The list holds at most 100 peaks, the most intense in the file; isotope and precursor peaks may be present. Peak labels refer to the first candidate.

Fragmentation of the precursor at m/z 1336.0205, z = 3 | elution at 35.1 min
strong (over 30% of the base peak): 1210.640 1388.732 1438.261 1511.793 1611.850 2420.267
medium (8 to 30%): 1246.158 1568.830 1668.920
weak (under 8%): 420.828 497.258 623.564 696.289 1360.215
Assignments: 2420.267 = y_23; 1210.640 = y_23 2+; 1246.158 = y_24 2+ +A; 1360.215 = y_26 2+ +DL; 1388.732 = y_27 2+ +G; 1438.261 = y_28 2+ +V; 1511.793 = y_29 2+ +F; 1611.850 = y_31 2+ +SI
Candidate: ASENGPDLSIFVGDLAPDVSDAVLLETFAGRYPSVKGAK
Match probability: 60%
Runners-up: -
Observed mass: 4005.040 Da

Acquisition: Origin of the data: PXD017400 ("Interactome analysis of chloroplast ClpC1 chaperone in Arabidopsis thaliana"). Source organism: Arabidopsis thaliana. Sample conditions: material: rosette leaf, StrepTactin affinity eluate. Cleaved with trypsin. The measurements were made on Q Exactive.